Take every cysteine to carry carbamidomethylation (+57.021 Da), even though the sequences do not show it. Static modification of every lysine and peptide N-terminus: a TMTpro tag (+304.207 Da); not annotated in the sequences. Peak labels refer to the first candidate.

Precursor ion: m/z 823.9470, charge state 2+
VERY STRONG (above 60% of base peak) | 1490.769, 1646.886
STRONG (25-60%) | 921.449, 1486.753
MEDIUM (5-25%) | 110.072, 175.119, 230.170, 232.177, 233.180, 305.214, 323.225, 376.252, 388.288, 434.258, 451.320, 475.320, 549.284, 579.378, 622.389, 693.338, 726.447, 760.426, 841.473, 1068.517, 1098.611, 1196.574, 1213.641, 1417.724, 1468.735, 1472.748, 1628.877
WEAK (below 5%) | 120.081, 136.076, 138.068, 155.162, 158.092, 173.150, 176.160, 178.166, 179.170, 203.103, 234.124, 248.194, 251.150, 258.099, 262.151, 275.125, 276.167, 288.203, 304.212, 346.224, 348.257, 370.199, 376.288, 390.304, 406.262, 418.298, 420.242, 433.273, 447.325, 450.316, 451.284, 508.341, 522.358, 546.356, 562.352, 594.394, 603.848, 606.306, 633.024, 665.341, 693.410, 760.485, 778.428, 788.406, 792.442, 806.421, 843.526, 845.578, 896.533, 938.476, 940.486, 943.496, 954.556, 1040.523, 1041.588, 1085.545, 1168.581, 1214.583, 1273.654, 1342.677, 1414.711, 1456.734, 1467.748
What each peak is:
| m/z | ion |
|---|---|
| 451.320 | y1 |
| 579.378 | y2 |
| 726.447 | y3 |
| 841.473 | y4 |
| 954.556 | y5 |
| 1041.588 | y6 |
| 1098.611 | y7 |
| 1213.641 | y8 |
| 434.258 | b1 |
| 549.284 | b2 |
| 606.306 | b3 |
| 693.338 | b4 |
| 806.421 | b5 |
| 921.449 | b6 |
| 1068.517 | b7 |
| 1196.574 | b8 |
| 562.352 | y2-NH3 |
| 788.406 | b5-H2O |
| 406.262 | a1 |
| 665.341 | a4 |
| 778.428 | a5 |
| 1040.523 | a7 |
| 1168.581 | a8 |
| 1646.886 | p |
| 120.081 | immonium F |
| 305.214 | cleaved tag |
Peptide matches:
1. EDGSLDFQK: 0.99
Elemental formula: C60[13C]14H117N13[15N]4O24 | Matched intensity: 46% | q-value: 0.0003 | Neutral mass: 1645.879 Da

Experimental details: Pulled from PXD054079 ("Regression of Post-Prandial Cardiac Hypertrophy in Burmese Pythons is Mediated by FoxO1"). The sample is from Python bivittatus. Sample conditions: material: heart ventricle tissue; mixed: pooled feeding timepoints (TMT multiplex). Protease: trypsin. Data were collected on Q Exactive HF-X. Multiply charged fragments may be listed at their singly charged m/z, since the data were charge-deconvoluted.